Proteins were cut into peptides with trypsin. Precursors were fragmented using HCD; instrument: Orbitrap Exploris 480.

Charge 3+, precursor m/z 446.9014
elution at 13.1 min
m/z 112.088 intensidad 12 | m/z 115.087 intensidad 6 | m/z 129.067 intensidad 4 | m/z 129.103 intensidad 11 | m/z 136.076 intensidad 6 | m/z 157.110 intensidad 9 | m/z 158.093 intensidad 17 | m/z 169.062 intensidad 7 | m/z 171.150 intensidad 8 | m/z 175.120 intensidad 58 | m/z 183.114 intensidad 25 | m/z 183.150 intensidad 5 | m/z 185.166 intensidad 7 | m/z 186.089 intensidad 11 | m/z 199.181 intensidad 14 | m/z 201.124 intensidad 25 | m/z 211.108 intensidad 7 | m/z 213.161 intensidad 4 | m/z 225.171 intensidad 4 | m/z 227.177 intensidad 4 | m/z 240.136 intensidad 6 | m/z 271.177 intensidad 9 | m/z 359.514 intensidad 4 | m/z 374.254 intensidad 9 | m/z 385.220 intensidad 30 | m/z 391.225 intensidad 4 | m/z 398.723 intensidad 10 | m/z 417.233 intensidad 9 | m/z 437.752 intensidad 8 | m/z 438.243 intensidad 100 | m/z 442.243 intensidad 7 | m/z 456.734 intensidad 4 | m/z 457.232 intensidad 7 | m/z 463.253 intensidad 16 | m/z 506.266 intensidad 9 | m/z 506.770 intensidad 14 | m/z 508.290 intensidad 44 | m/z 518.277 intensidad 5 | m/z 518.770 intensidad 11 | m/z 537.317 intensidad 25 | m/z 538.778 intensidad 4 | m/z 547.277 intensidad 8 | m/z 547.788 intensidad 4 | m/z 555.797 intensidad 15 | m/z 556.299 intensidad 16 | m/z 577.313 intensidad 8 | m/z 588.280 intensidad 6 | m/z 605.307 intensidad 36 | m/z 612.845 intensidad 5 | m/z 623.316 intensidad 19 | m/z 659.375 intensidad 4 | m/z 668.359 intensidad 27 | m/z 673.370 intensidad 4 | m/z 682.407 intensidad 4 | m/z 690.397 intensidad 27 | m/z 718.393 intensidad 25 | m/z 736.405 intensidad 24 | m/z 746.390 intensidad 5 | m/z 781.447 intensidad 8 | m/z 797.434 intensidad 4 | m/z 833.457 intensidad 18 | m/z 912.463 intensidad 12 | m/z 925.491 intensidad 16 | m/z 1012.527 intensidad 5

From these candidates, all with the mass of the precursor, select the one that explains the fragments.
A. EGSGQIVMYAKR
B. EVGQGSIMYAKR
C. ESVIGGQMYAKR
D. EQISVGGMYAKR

The answer is B.

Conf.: 99%
Interpreted peaks: 175.120 y1+; 374.254 y3+; 537.317 y4+; 668.359 y5+; 781.447 y6+; 391.225 y6++; 925.491 y8+; 463.253 y8++; 555.797 y10++; 157.110 y1-H2O+; 158.093 y1-NH3+; 518.277 y9-H2O++; 518.770 y9-NH3++; 547.277 y10-NH3++; 211.108 b2-H2O+; 201.124 a2+; 112.088 imm(R-NH3); 136.076 imm(Y); 556.299 y10++ isotope